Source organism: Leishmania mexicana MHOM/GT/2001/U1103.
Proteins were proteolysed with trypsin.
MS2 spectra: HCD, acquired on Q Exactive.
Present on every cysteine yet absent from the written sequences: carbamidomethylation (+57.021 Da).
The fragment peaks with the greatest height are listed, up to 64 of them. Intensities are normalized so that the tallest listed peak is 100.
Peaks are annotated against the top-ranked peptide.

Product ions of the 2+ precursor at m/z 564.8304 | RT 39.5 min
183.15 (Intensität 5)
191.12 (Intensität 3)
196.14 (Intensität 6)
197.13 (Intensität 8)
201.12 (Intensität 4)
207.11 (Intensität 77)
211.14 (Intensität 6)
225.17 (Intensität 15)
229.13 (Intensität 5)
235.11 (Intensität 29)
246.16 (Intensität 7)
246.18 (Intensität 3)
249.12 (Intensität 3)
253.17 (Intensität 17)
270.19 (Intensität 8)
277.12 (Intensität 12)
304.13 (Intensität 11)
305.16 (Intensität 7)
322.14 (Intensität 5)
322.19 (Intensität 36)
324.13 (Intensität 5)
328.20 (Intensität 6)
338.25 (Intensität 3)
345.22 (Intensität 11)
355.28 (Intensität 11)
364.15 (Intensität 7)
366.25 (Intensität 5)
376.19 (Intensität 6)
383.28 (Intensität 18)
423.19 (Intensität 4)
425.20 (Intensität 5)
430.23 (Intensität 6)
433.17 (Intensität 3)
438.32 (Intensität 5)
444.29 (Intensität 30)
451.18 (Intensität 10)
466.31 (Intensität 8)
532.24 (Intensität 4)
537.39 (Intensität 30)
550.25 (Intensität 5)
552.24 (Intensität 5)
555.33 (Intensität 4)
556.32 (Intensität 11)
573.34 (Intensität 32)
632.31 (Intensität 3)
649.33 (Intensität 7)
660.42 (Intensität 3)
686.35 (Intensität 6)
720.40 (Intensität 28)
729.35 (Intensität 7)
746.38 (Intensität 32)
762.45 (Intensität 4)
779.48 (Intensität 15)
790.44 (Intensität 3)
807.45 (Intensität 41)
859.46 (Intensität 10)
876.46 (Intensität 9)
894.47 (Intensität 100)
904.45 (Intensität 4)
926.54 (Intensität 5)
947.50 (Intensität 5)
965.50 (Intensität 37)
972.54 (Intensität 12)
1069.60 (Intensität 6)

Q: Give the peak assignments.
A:
  253.17 b2-NH3
  270.19 b2
  305.16 y2-NH3
  322.19 y2
  355.28 a3
  366.25 b3-NH3
  383.28 b3
  425.20 internal PPTE
  430.23 y7++
  556.32 precursor-NH3++
  632.31 y5-NH3
  649.33 y5
  660.42 b6-H2O
  729.35 y6-NH3
  746.38 y6
  790.44 b7-NH3
  859.46 y7
  972.54 y8

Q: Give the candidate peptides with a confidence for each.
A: RLIPPTEFR
Reliability: 0.99
Likely co-fragmented peptide: YASSFEVVAR/2 at m/z 564.79, with b2 235.11, y2 246.16, b3 322.14, y3 345.22, y4 444.29, y5 573.34, y6 720.40, y8 894.47, y9 965.50